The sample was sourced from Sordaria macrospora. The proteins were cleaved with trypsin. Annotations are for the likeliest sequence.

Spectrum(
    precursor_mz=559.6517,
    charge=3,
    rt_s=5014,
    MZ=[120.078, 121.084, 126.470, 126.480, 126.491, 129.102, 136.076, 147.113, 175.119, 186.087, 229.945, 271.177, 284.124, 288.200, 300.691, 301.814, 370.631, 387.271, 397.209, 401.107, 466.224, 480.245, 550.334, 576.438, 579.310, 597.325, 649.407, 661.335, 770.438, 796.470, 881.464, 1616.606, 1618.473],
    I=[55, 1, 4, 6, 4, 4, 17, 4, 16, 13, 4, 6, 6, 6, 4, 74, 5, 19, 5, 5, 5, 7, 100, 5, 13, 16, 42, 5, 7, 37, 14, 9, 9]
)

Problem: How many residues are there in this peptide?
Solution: Length: 15 residues.

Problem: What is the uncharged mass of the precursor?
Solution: The value is 1675.933 Da, the product of (m/z − 1.00728) and 3.

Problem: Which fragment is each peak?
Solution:
y1 +R	175.119
y2 +I	288.200
y3 +V	387.271
y4 +Y	550.334
y5 +V	649.407
y6 +F	796.470
b6	597.325
b9 +VGQ	881.464
y2-NH3	271.177
b6-H2O	579.310
internal GQ	186.087
internal PAD	284.124
internal PADL	397.209
imm. F	120.078
imm. Y	136.076

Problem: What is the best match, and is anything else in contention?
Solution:
1) VPADLTVGQFVYVIR - 0.99

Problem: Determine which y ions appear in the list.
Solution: y1, y2, y3, y4, y5 and y6.

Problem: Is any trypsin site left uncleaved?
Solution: No.

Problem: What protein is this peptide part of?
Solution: Autophagy-related protein (SMACR_02305, A0A8S8ZTG1), residues 51 to 65; it is shared, with other genes numbering 1.